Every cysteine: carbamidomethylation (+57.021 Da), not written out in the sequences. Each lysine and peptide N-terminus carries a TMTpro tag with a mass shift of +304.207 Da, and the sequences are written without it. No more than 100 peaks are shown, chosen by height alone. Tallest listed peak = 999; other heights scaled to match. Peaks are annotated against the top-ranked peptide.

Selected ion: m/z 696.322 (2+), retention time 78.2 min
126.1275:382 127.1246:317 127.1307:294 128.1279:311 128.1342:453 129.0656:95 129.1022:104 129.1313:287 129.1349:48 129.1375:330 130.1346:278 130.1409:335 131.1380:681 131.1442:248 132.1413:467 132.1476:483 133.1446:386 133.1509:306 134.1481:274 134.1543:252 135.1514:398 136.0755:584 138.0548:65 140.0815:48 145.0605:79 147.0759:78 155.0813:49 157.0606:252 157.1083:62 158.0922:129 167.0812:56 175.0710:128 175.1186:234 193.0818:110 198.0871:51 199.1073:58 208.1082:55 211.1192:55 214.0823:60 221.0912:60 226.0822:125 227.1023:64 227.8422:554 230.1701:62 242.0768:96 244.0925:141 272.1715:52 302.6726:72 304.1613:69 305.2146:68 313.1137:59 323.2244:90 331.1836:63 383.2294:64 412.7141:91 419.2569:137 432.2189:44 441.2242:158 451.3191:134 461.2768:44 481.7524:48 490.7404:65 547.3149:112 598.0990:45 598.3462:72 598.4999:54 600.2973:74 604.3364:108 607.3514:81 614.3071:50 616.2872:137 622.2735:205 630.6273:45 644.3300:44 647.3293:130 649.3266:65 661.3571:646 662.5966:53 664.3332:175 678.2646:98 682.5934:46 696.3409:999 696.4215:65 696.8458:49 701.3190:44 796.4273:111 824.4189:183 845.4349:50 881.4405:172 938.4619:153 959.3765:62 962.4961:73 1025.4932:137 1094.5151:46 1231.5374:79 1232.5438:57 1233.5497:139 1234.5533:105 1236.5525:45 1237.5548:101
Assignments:
y2 +SS 193.0818
b1 +N 419.2569
b2 +Q 547.3149
b3 +G 604.3364
b4 +G 661.3571
b5 +Y 824.4189
b6 +G 881.4405
b7 +G 938.4619
b8 +S 1025.4932
y2-H2O 175.0710
b4-NH3 644.3300
b9-H2O 1094.5151
a5 796.4273
immonium Y 136.0755
tag ion 305.2146
reporter 126.1275
reporter 127.1246
reporter 127.1307
reporter 128.1279
reporter 128.1342
reporter 129.1313
reporter 129.1349
reporter 129.1375
reporter 130.1346
reporter 130.1409
reporter 131.1380
reporter 131.1442
reporter 132.1413
reporter 132.1476
reporter 133.1446
reporter 133.1509
reporter 134.1481
reporter 134.1543
reporter 135.1514
First choice: NQGGYGGSSSSS
Match probability: 0.99
Modified residues: only the fixed ones
Formula: C49[13C]7H87N15[15N]2O24
Explained intensity: 57%
Bonds covered: 9 of 11
Residues the ladder does not order: none

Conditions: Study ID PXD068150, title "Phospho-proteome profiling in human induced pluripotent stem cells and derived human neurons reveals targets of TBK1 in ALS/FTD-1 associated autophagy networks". Sample from Homo sapiens. Experimental condition: method: TMTpro 18-plex, Orbitrap HCD MS2. enzyme=trypsin. Fragmentation type: HCD.